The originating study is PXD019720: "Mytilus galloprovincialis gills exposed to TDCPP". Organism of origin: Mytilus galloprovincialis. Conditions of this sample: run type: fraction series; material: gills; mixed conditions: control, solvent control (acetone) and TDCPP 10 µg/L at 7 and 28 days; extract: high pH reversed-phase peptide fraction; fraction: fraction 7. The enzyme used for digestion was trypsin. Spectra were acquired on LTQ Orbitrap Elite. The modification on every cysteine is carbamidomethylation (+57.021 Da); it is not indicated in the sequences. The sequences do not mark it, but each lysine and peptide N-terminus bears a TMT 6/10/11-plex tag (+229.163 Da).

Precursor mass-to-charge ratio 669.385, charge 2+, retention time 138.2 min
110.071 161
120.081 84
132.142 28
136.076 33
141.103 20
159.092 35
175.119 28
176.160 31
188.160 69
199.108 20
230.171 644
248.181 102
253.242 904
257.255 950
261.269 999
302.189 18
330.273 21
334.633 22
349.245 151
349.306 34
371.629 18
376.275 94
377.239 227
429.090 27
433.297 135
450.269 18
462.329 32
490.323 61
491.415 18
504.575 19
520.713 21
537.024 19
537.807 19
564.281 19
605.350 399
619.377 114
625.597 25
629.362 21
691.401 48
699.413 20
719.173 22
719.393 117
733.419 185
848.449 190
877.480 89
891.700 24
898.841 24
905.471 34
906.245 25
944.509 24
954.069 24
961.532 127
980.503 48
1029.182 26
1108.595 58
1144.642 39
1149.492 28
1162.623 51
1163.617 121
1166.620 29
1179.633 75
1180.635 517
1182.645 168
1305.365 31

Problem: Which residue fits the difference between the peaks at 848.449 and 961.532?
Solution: A residue mass of 113.084, that of leucine or isoleucine (L/I), matches the observed gap of 113.083.

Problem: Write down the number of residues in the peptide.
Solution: Length: 7 residues.

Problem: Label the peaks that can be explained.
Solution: 230.171 [tag ion]; 605.350 [b3]; 377.239 [b1]; 848.449 [y5]; 733.419 [y4]; 349.245 [a1]; 433.297 [y2]; 961.532 [y6]; 719.393 [b4]; 619.377 [y3]; 376.275 [y1]; 877.480 [a5]; 120.081 [immonium F]; 490.323 [b2]; 691.401 [a4]; 159.092 [immonium W]; 905.471 [b5]; 462.329 [a2]; 944.509 [y6-NH3]

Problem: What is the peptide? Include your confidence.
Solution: FIDNWGK, almost certain, 99%

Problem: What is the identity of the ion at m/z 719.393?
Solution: The peak at m/z 719.393 comes from b4, that is, the first 4 residues (FIDN), charge 1+.

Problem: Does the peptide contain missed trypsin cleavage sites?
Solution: Zero missed sites.